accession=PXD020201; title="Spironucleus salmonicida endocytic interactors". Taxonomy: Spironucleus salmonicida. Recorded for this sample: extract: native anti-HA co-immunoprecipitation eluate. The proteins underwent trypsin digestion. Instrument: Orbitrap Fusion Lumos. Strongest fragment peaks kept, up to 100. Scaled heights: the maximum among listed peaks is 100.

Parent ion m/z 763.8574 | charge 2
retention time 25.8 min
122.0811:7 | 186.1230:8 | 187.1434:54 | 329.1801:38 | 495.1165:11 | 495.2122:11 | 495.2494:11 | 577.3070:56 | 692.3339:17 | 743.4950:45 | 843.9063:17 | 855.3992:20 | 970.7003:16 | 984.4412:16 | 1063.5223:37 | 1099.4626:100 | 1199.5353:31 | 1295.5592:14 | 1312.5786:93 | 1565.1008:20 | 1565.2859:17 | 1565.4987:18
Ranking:
1. TINVDEYDFSAPR | very strong, 99%
Explained intensity: 62%
Cleavages seen: 7 of 12
Protein match: Uncharacterized protein (SS50377_10962, V6LW57)
Location: 209-221
Organism: Spironucleus salmonicida
Observed mass: 1525.700 Da
Residues the ladder does not order: T1-I2, F9-R13
Ion assignments:
- a2, 187.1434
- b3, 329.1801
- y5, 577.3070
- y6, 692.3339
- y7, 855.3992
- y8, 984.4412
- y9, 1099.4626
- y11-17, 1295.5592
- y11, 1312.5786